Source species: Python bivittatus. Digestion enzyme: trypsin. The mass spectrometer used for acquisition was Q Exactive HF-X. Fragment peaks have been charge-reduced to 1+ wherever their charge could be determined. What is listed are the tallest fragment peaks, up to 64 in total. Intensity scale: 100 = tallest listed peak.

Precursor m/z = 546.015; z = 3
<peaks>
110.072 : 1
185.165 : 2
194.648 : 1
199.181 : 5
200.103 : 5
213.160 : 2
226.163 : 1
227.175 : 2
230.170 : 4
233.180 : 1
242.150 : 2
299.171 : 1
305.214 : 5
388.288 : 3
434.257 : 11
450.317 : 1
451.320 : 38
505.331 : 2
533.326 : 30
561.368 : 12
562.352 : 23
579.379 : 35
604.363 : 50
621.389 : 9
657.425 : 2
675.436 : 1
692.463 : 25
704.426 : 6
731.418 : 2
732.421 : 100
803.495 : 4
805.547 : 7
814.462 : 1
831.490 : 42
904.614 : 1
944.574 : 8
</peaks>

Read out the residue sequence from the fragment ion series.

Converting the precursor at m/z 546.015 (3+) to neutral mass gives 1635.023 Da.

y ions in order from the C-terminus, measured from water plus a proton (19.018):
y1 451.320: +432.302 = K(+304.21)
y2 579.379: +128.059 = Q
y3 692.463: +113.084 = L/I
y4 805.547: +113.084 = L/I
y5 904.614: +99.067 = V
The last y ion falls 731.42 short of MH+, which corresponds to a gap (residues unknown)

b ladder as read from the N-terminus, with a proton (1.007) as the base:
b1 434.257: +433.250 = E with the terminal +304.21
b2 533.326: +99.069 = V
b3 604.363: +71.037 = A
b4 732.421: +128.058 = Q
b5 831.490: +99.069 = V
b6 944.574: +113.084 = L/I
What is left from the last b ion to MH+ less water: 673.45 = a gap (residues unknown)

Match = [TMTpro]-EVAQVLLQK[TMTpro], mass (calc.) = 1635.022 Da. Telling L from I takes more than these masses.

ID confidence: very high, 99%
Identified fragments: 732.421: b(4); 604.363: b(3); 831.490: b(5); 451.320: y(1); 579.379: y(2); 533.326: b(2); 692.463: y(3); 562.352: y(2)-NH3; 561.368: y(2)-H2O; 434.257: b(1); 944.574: b(6); 805.547: y(4); 704.426: a(4); 305.214: tag ion; 200.103: int(AQ); 199.181: int(LL-CO); 803.495: a(5); 242.150: int(LQ); 505.331: a(2); 185.165: int(VL-CO); 227.175: int(LL); 213.160: int(VL); 814.462: b(5)-NH3; 226.163: y(1)++; 904.614: y(5); 299.171: int(VAQ); 675.436: y(3)-NH3